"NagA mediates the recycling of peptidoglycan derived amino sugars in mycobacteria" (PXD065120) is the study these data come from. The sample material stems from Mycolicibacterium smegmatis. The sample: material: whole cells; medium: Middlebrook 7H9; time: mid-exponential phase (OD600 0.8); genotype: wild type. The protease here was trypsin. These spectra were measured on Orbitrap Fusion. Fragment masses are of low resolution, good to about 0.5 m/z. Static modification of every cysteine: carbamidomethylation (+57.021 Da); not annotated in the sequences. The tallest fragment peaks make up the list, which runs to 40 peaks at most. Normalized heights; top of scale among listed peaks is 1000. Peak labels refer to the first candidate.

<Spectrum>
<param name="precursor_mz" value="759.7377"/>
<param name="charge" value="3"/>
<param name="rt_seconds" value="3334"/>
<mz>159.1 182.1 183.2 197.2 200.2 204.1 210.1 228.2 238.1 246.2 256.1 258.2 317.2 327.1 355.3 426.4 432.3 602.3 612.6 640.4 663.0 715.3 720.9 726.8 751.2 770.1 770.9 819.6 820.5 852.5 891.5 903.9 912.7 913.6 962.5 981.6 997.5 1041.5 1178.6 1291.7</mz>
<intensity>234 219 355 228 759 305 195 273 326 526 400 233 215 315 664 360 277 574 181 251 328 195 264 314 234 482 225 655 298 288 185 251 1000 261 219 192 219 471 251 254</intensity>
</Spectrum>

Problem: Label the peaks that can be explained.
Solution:
imm W	159.1
b2	197.2
y2	246.2
a3	256.1
b4	355.3
y4	432.3
y6	602.3
y11(2+)	612.6
b6	640.4
y12(2+)	663.0
y7	715.3
y20(3+)	726.8
y14(2+)	770.1
y15(2+)	819.6
y8	852.5
y16(2+)	912.7
y9	981.6
y18(2+)	997.5
y19(2+)	1041.5

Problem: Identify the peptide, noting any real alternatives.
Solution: VPSAVWVVDTNKEHIAVGEAR, near certain

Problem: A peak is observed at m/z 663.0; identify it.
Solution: You are looking at y12(2+) at m/z 663.0, which corresponds to the last 12 residues (TNKEHIAVGEAR), charge 2+.